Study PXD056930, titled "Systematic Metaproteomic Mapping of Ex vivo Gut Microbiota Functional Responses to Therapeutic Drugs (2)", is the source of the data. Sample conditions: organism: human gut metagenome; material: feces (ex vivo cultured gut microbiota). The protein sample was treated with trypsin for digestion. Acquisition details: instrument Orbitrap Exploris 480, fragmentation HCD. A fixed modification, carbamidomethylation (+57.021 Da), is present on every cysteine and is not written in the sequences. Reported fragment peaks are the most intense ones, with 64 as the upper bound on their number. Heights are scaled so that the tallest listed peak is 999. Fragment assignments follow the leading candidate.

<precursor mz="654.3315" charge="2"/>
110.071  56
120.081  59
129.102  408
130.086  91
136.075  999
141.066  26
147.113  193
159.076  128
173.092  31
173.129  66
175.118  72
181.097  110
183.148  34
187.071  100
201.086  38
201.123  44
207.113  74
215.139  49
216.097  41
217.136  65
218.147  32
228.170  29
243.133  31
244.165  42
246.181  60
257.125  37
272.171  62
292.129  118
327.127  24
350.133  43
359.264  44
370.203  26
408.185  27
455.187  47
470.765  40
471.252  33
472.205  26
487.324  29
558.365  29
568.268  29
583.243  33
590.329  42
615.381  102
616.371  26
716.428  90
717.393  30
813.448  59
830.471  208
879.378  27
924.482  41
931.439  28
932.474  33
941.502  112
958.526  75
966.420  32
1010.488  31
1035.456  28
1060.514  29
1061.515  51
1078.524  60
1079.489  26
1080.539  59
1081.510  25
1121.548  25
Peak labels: {"y1-18": 129.102, "y1-17": 130.086, "Y immonium": 136.075, "y1": 147.113, "a2": 159.076, "b2": 187.071, "NT internal": 216.097, "y2-18": 228.170, "y2": 246.181, "GAQ internal": 257.125, "YQ internal": 292.129, "b3": 350.133, "y3": 359.264, "y9-18^2": 470.765, "y9-17^2": 471.252, "y4": 487.324, "y5": 558.365, "y6": 615.381, "y7": 716.428, "y8-17": 813.448, "y8": 830.471, "y9-17": 941.502, "y9": 958.526}
Putative peptide: DAYQNTGAQLVK
Probability: 0.99
Modified residues: none; Formula: C56H90N16O20; Share of listed intensity explained: 64%; Backbone bonds with an ion: 10 of 11; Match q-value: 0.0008; Precursor neutral mass: 1306.648 Da; Specificity: one end was not made by the enzyme; Order not shown by the fragments: D1-A2